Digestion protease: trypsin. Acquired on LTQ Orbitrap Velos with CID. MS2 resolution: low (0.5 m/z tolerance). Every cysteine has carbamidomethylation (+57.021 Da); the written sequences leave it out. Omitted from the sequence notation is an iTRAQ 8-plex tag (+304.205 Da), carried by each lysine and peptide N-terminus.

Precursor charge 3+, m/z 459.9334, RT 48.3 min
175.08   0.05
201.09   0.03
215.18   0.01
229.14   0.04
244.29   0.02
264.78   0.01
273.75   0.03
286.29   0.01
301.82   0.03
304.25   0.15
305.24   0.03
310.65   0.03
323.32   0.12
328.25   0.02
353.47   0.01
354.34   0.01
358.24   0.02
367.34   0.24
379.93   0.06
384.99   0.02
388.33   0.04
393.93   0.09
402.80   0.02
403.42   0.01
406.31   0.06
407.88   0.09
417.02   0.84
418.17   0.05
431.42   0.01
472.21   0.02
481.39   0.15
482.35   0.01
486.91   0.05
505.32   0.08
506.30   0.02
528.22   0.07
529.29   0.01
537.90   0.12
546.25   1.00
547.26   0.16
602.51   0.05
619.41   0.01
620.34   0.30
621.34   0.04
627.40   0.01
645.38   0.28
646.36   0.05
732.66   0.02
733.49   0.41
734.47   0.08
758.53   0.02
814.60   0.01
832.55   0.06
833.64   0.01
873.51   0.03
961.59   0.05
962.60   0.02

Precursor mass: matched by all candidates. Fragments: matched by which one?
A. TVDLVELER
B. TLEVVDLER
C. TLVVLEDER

A: TVDLVELER. For the b and y ions, the match counts are 17 for A, 6 for B and 4 for C.

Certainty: 0.99
Marked peaks: y4 = 546.25 | b5++ = 417.02 | b4 = 733.49 | b3 = 620.34 | y5 = 645.38 | b4++ = 367.34 | y4 isotope = 547.26 | b6++ = 481.39 | y2 = 304.25 | y5++ = 323.32 | b7++ = 537.90 | b5-H2O++ = 407.88 | b4 isotope = 734.47 | b2 = 505.32 | b5 = 832.55 | b1 = 406.31 | y6++ = 379.93 | b6 = 961.59 | y5 isotope = 646.36 | y8++ = 486.91 | y1 = 175.08 | b3 isotope = 621.34 | y4++ = 273.75 | y7 = 873.51 | y6 = 758.53 | b6 isotope = 962.60 | b2 isotope = 506.30 | b5 isotope = 833.64